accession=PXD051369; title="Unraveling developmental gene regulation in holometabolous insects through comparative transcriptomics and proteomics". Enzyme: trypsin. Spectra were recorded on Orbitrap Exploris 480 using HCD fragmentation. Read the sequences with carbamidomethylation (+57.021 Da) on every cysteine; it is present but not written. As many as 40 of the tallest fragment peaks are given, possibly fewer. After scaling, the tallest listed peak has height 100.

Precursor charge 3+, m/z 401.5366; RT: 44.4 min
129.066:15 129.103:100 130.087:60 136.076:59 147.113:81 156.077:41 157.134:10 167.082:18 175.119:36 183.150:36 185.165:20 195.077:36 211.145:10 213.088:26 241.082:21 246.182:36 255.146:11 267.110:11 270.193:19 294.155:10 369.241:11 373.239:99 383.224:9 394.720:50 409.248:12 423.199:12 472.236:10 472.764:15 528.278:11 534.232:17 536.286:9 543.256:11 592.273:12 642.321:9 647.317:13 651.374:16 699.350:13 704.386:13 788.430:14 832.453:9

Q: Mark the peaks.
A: y1-18 (129.10) | y1-17 (130.09) | imm Y (136.08) | y1 (147.11) | b2-18 (241.08) | y2 (246.18) | internal GVH (294.16) | y6^2 (394.72) | y3 (409.25) | internal EGVH (423.20) | y8^2 (472.76) | y9-18^2 (528.28) | b5-18 (534.23) | internal HELY (543.26) | y5 (651.37) | y6 (788.43)

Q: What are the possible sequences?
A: EEGVHELYVK [fairly confident]